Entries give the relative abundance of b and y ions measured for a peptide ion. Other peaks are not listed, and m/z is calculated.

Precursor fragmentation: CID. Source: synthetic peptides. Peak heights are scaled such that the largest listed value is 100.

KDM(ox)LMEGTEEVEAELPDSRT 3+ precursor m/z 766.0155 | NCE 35
244.129/1% (b2)
276.167/1% (y2)
288.143/2% (y5++)
318.148/1% (b5++)
344.685/2% (y6++)
363.199/6% (y3)
391.165/1% (b3)
409.206/1% (y7++)
411.180/2% (b7++)
444.725/2% (y8++)
478.226/3% (y4)
504.249/2% (b4)
509.246/2% (y9++)
526.225/1% (b9++)
558.780/4% (y10++)
575.278/68% (y5)
590.747/3% (b10++)
623.302/3% (y11++)
635.289/8% (b5)
640.281/6% (b11++)
687.823/6% (y12++)
688.362/32% (y6)
704.802/11% (b12++)
738.347/20% (y13++)
740.321/21% (b13++)
804.842/27% (b14++)
817.405/12% (y7)
821.353/2% (b7)
831.379/3% (y15++)
861.384/100% (b15++)
888.442/9% (y8)
909.910/4% (b16++)
922.401/3% (b8)
953.441/3% (y17++)
967.424/2% (b17++)
1010.940/5% (b18++)
1017.485/6% (y9)
1026.959/3% (y18++)
1051.443/2% (b9)
1084.472/4% (y19++)
1088.990/11% (b19++)
1116.553/2% (y10)
1180.486/2% (b10)
1245.596/1% (y11)
1279.554/2% (b11)
1374.638/1% (y12)
1408.597/1% (b12)
1479.634/1% (b13)
1608.677/1% (b14)
1721.761/1% (b15)

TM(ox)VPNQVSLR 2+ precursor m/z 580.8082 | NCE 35
175.119/1% (y1)
249.090/29% (b2)
288.203/1% (y2)
348.159/31% (b3)
358.706/1% (y6++)
375.235/12% (y3)
407.233/3% (y7++)
445.212/1% (b4)
456.767/9% (y8++)
474.303/4% (y4)
530.284/2% (y9++)
559.254/1% (b5)
602.362/1% (y5)
687.313/2% (b6)
716.405/2% (y6)
786.381/6% (b7)
813.458/100% (y7)
873.413/1% (b8)
912.526/31% (y8)
986.498/2% (b9)
1059.562/1% (y9)

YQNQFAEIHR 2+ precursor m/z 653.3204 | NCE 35
292.129/36% (b2)
312.178/32% (y2)
313.174/4% (y5++)
406.172/8% (b3)
425.262/39% (y3)
507.759/47% (y8++)
534.231/13% (b4)
554.305/40% (y4)
566.265/3% (b9++)
571.789/14% (y9++)
625.342/79% (y5)
681.299/11% (b5)
752.336/9% (b6)
772.410/73% (y6)
881.379/10% (b7)
900.469/25% (y7)
994.463/12% (b8)
1014.512/100% (y8)
1131.522/23% (b9)
1142.570/1% (y9)

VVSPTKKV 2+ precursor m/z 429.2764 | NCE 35
199.144/32% (b2)
238.166/1% (y4++)
246.181/3% (y2)
286.176/16% (b3)
306.689/1% (b6++)
330.208/71% (y6++)
370.737/6% (b7++)
374.276/1% (y3)
379.742/26% (y7++)
383.229/2% (b4)
475.324/1% (y4)
484.277/1% (b5)
572.377/30% (y5)
612.372/2% (b6)
659.409/100% (y6)
740.466/3% (b7)
758.477/6% (y7)

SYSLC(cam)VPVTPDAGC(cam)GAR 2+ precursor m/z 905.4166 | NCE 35
303.178/1% (y3)
338.135/1% (b3)
402.177/1% (y8++)
451.219/1% (b4)
463.208/1% (y4)
502.235/5% (y10++)
520.230/3% (y5)
591.267/7% (y6)
600.296/1% (y12++)
611.249/3% (b5)
680.311/2% (y13++)
706.294/4% (y7)
710.318/14% (b6)
736.853/2% (y14++)
780.369/3% (y15++)
803.346/20% (y8)
807.371/3% (b7)
1003.463/1% (y10)
1007.487/7% (b9)
1100.515/100% (y11)
1104.539/1% (b10)
1199.584/9% (y12)
1219.566/1% (b11)
1290.604/2% (b12)
1347.625/1% (b13)
1359.614/4% (y13)
1472.698/1% (y14)
1507.656/1% (b14)
1559.730/1% (y15)
1564.677/1% (b15)
1635.714/2% (b16)

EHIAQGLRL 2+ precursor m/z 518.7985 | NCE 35
229.658/1% (y4++)
267.109/33% (b2)
288.203/19% (y2)
380.193/42% (b3)
401.287/6% (y3)
451.230/10% (b4)
453.251/34% (b8++)
454.277/14% (y8++)
458.309/53% (y4)
579.289/9% (b5)
586.367/39% (y5)
636.310/2% (b6)
657.404/100% (y6)
749.394/6% (b7)
770.488/83% (y7)
905.495/1% (b8)